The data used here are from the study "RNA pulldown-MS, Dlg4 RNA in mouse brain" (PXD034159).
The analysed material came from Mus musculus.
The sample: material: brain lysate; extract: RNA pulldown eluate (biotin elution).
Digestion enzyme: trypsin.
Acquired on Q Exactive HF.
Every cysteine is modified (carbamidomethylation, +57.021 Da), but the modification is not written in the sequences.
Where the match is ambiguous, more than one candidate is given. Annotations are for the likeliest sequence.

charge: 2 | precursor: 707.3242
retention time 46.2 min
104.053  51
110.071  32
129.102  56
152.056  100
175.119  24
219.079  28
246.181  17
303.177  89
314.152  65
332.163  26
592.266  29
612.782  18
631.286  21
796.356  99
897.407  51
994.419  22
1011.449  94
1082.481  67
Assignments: 796.36 y7 | 1011.45 y9 | 303.18 y2 | 1082.48 y10 | 314.15 b3-H2O | 897.41 y8 | 104.05 immonium M | 592.27 y5 | 219.08 b2 | 332.16 b3 | 175.12 y1 | 994.42 y9-NH3
Likeliest peptide: MSLANTGFSSDQR (near certain, 99%)
Chemical formula: C57H92N18O22S; Monoisotopic mass: 1412.6354 Da; Intensity explained: 73%; From protein: Ras-specific guanine nucleotide-releasing factor 1 (Rasgrf1, P27671); Location: 915-927; Taxon: Mus musculus; Precursor neutral mass: 1412.634 Da; Stretches of unproven order: M1-S2, G7-F8, S9-D11